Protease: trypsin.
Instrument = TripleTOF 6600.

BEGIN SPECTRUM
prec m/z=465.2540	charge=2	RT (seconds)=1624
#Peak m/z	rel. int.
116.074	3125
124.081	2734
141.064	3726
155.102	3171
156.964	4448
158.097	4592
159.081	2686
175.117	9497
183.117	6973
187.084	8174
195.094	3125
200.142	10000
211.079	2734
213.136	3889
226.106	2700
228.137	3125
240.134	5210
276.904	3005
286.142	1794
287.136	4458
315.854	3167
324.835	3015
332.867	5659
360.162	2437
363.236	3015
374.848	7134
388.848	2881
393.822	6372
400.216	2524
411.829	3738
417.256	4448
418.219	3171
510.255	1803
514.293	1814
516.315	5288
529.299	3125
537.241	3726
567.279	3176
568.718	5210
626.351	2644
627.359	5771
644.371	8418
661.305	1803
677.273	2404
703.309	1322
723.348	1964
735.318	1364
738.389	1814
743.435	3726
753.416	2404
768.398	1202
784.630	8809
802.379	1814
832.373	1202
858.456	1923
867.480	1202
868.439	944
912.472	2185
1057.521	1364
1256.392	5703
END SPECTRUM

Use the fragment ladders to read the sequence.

Precursor: m/z 465.2540; charge: 2+; neutral mass: 928.493 Da.

y series, C-terminal residue first, counted from water plus a proton (19.018):
y1 175.117: +156.099 = R
y? 516.315: +341.198 = a gap that this step does not resolve
y? 644.371: +128.056 = Q
y? 743.435: +99.064 = V
y? 858.456: +115.021 = D
Spacing between the final y ion and MH+: 71.04 = A

b fragments, read from the N-terminus, starting with one proton (1.007):
b? 286.142: +285.135 = perhaps E + R, or V + W (order unknown)
b? 626.351: +340.209 = a gap that this step does not resolve
MH+ less water exceeds the last b ion by 285.14, corresponding to perhaps E + R, or V + W (order unknown)

b 626.351 plus y 516.315 differs from the neutral mass plus two protons by 212.16 = perhaps L/I + V (order unknown)
b 626.351 plus y 175.117 differs from the neutral mass plus two protons by 129.04 = E

That gives ADVQ[212.16 Da]ER; these steps do not settle the rest.

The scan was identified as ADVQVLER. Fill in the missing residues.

Gap 212.16 -> VL (212.152)
The whole peptide comes to 928.498 Da, against 928.493 measured.

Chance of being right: 99%
Peak assignments: 175.117 [y1]; 644.371 [y5]; 516.315 [y4]; 287.136 [y2-NH3]; 743.435 [y6]; 626.351 [b6]; 400.216 [y3-NH3]; 858.456 [y7]; 286.142 [b3]